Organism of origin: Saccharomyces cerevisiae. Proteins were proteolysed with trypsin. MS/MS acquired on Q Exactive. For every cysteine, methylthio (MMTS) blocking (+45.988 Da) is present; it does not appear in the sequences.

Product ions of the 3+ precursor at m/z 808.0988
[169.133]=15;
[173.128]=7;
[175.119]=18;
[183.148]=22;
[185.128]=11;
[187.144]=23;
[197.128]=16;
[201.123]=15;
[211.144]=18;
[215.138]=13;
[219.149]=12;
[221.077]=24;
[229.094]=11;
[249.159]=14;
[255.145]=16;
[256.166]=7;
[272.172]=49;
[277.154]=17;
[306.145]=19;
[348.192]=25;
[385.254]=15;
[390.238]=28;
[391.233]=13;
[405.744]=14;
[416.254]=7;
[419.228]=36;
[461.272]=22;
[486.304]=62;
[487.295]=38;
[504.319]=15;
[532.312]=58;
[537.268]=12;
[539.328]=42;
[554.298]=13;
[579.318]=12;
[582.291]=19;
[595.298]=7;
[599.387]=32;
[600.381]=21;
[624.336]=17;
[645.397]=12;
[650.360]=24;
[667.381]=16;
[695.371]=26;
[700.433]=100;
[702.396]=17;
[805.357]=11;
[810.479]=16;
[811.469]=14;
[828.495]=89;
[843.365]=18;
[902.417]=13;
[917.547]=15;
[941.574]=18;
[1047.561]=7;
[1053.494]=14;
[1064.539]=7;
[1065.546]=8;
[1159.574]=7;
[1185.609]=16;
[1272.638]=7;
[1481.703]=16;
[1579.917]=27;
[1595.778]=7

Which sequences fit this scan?
VCWSAIHPISINNLQTITIPR (prob. 0.99)

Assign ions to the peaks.
173.128  int(IS-28)
175.119  y1
183.148  int(PI-28)
185.128  int(AI)
187.144  int(TI-28)
197.128  int(TI-18)
201.123  int(IS)
211.144  int(PI)
215.138  int(TI)
221.077  a2
229.094  int(NN)
255.145  y2-17
272.172  y2
385.254  y3
405.744  y7-18(2+)
486.304  y4
599.387  y5
700.433  y6
810.479  y7-18
811.469  y7-17
828.495  y7
843.365  b7
941.574  y8
1053.494  b9
1481.703  b13
1579.917  y14

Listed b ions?
b7, b9 and b13.

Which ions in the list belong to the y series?
y1, y2, y3, y4, y5, y6, y7, y8 and y14.

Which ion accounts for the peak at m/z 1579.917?
That's y14 at m/z 1579.917, in other words the last 14 residues (PISINNLQTITIPR), charge 1+.